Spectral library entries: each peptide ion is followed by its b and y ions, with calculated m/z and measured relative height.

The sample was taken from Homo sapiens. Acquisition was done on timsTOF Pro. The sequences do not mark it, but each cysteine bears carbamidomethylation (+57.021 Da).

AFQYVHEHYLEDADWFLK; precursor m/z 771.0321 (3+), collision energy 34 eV
(347.171 32) [b(3)]
(588.267 12) [b(9)++]
(593.345 35) [y(4)]
(609.303 42) [b(5)]
(708.372 39) [y(5)]
(746.362 18) [b(6)]
(766.844 69) [b(12)++]
(851.897 71) [y(13)++]
(859.876 100) [b(14)++]
(894.436 48) [y(7)]
(901.431 51) [y(14)++]
(952.916 45) [b(15)++]
(982.963 38) [y(15)++]
(1012.464 27) [b(8)]
(1023.478 47) [y(8)]
(1046.992 46) [y(16)++]
(1136.562 43) [y(9)]
(1288.611 30) [b(10)]

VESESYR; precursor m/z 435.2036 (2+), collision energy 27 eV
(316.150 19) [b(3)]
(425.214 19) [y(3)]
(554.257 53) [y(4)]
(641.289 100) [y(5)]
(770.332 68) [y(6)]

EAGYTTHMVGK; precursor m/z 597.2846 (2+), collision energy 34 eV
(258.108 88) [b(3)]
(303.203 48) [y(3)]
(434.243 40) [y(4)]
(571.302 57) [y(5)]
(672.350 100) [y(6)]
(760.326 37) [b(7)]
(773.397 34) [y(7)]
(936.461 7) [y(8)]
(993.482 66) [y(9)]
(1047.456 62) [b(10)]

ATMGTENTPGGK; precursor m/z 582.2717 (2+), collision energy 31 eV
(358.208 100) [y(4)]
(459.256 83) [y(5)]
(573.299 73) [y(6)]
(702.342 26) [y(7)]
(803.389 57) [y(8)]
(806.335 25) [b(8)]
(860.411 57) [y(9)]
(991.451 64) [y(10)]

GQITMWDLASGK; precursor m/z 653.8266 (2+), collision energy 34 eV
(291.166 100) [y(3)]
(362.203 47) [y(4)]
(590.314 35) [y(6)]
(776.394 32) [y(7)]
(907.434 21) [y(8)]
(1008.482 37) [y(9)]
(1016.487 34) [b(9)]

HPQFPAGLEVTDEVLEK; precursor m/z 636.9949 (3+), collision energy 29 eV
(389.239 78) [y(3)]
(488.308 22) [y(4)]
(589.304 100) [b(11)++]
(617.350 70) [y(5)]
(678.336 58) [b(6)]
(700.369 74) [y(13)++]
(735.357 59) [b(7)]
(833.425 63) [y(7)]
(848.441 70) [b(8)]
(977.484 17) [b(9)]
(1061.536 17) [y(9)]

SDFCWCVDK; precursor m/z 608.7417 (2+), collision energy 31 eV
(203.066 9) [b(2)]
(262.140 62) [y(2)]
(350.135 42) [b(3)]
(510.165 31) [b(4)]
(521.239 52) [y(4)]
(707.318 100) [y(5)]
(867.349 71) [y(6)]
(1014.417 54) [y(7)]
(1129.444 5) [y(8)]

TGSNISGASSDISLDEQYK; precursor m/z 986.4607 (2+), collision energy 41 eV
(310.176 67) [y(2)]
(473.235 87) [b(5)]
(617.289 44) [b(7)]
(682.304 39) [y(5)]
(688.326 63) [b(8)]
(862.390 75) [b(10)]
(882.420 36) [y(7)]
(977.417 47) [b(11)]
(995.504 77) [y(8)]
(1090.501 54) [b(12)]
(1110.531 100) [y(9)]
(1284.595 25) [y(11)]
(1290.617 49) [b(14)]
(1412.654 19) [y(13)]
(1499.686 75) [y(14)]

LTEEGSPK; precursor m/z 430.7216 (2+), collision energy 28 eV
(244.166 76) [y(2)]
(331.198 15) [y(3)]
(344.182 100) [b(3)]
(388.219 63) [y(4)]
(473.224 82) [b(4)]
(517.262 52) [y(5)]
(617.278 98) [b(6)]
(646.304 67) [y(6)]
(747.352 92) [y(7)]

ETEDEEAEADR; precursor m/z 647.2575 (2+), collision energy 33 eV
(290.146 24) [y(2)]
(361.183 43) [y(3)]
(475.167 54) [b(4)]
(490.226 100) [y(4)]
(561.263 92) [y(5)]
(690.305 59) [y(6)]
(819.348 62) [y(7)]
(934.375 44) [y(8)]
(1063.417 39) [y(9)]

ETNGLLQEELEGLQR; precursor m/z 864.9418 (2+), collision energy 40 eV
(402.162 40) [b(4)]
(473.283 45) [y(4)]
(515.246 40) [b(5)]
(602.326 36) [y(5)]
(628.330 41) [b(6)]
(715.410 74) [y(6)]
(756.389 22) [b(7)]
(844.452 62) [y(7)]
(973.495 100) [y(8)]
(1014.474 13) [b(9)]
(1101.553 34) [y(9)]
(1214.638 24) [y(10)]
(1327.722 49) [y(11)]